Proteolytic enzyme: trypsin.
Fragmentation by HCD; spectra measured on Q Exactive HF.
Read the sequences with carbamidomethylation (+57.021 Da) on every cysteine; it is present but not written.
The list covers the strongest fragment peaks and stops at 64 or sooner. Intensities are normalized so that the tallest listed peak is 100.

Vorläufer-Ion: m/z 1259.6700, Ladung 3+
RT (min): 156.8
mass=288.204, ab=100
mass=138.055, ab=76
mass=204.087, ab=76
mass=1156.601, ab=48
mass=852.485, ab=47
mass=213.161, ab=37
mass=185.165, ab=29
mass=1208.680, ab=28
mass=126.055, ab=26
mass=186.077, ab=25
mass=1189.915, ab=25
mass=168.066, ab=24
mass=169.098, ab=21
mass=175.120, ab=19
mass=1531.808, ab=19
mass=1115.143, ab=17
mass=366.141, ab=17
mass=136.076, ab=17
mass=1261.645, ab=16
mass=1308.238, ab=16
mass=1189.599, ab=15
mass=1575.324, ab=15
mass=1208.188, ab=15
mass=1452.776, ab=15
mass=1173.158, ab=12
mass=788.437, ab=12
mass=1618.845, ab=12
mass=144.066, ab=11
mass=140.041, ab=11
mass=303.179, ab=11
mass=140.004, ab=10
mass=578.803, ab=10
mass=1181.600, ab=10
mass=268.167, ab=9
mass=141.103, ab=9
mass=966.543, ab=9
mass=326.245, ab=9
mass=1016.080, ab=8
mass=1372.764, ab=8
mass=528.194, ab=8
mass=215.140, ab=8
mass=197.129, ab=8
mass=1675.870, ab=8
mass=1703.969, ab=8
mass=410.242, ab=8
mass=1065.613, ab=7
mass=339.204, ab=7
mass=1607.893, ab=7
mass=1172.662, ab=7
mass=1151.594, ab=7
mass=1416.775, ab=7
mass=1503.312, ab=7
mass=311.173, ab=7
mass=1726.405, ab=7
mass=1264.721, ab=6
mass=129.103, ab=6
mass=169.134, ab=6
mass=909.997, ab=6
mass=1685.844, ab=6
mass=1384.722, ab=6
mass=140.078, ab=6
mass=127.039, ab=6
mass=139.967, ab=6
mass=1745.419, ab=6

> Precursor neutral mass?
From (m/z − 1.00728) × 3 we get 3775.988 Da.

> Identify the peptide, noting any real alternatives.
{"LVLTNSSGTCESIADVVVLDKPNRPNGPIEVVDIR": 0.99}

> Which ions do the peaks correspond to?
288.204 = y2+, 852.485 = y15++, 213.161 = b2+, 185.165 = a2+, 1208.680 = y11+, 175.120 = y1+, 1531.808 = y28++, 1115.143 = y20++, 1308.238 = y24++, 1575.324 = y29++, 1208.188 = y22++, 1452.776 = y26++, 1173.158 = y21++ isotope, 788.437 = y14++, 1618.845 = y30++, 268.167 = int. GPI, 966.543 = y17++, 326.245 = b3+, 1016.080 = y18++, 1372.764 = y25++, 215.140 = int. LT, 197.129 = int. LT-H2O, 1675.870 = y31++, 1703.969 = y15+, 1065.613 = y19++, 1172.662 = y21++, 1503.312 = y27++, 1726.405 = y32++, 1264.721 = y23++, 909.997 = y16++, 1745.419 = b33++

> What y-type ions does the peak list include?
y1, y2, y11, y14, y15, y16, y17, y18, y19, y20, y21, y22, y23, y24, y25, y26, y27, y28, y29, y30, y31 and y32.